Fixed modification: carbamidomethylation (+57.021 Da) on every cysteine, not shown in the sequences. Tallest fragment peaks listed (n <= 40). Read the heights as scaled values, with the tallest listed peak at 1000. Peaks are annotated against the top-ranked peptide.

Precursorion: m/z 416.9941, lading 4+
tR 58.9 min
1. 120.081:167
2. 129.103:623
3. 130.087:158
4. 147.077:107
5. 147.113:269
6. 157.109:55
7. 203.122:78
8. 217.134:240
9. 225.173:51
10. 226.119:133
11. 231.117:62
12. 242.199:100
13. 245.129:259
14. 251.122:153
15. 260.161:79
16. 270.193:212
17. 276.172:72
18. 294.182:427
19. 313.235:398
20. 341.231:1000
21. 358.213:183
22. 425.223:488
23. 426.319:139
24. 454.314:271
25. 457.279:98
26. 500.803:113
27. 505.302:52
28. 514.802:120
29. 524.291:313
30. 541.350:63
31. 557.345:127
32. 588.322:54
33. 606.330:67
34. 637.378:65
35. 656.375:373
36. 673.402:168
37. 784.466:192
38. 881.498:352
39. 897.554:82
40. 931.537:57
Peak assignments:
* 147.113 = y1 +K
* 294.182 = y2 +F
* 425.223 = y3 +M
* 524.291 = y4 +V
* 637.378 = y5 +L
* 881.498 = y7 +PF
* 505.302 = y8^2 +K
* 606.330 = y10^2 +SD
* 270.193 = b2 +RL
* 341.231 = b3 +A
* 454.314 = b4 +L
* 541.350 = b5 +S
* 656.375 = b6 +D
* 784.466 = b7 +K
* 514.802 = b9^2 +PF
* 129.103 = y1-H2O
* 130.087 = y1-NH3
* 276.172 = y2-H2O
* 242.199 = a2
* 313.235 = a3
* 426.319 = a4
* 203.122 = internal-VM-CO
* 217.134 = internal-PF-CO
* 231.117 = internal-VM
* 245.129 = internal-PF
* 358.213 = internal-PFL
* 457.279 = internal-PFLV
* 588.322 = internal-PFLVM
* 120.081 = F immonium
Best hit: RLALSDKPFLVMFK (almost certain)
Mods: none | Precursor mass error: -0.6 ppm | Cleavages seen: 11 of 13 | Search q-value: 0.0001 | Observed mass: 1663.947 Da | Residues the ladder does not order: R1-L2, P8-F9

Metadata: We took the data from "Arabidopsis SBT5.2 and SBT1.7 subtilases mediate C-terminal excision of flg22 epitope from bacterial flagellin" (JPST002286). Sample conditions: organism: Arabidopsis thaliana; strain: Columbia; material: submerged culture medium; genotype: wild type; medium: B5 liquid medium with 1% sucrose; extract: Lys-C/trypsin digest. Peptides were generated by digestion with trypsin. Spectra were acquired by HCD fragmentation; the instrument was Q Exactive.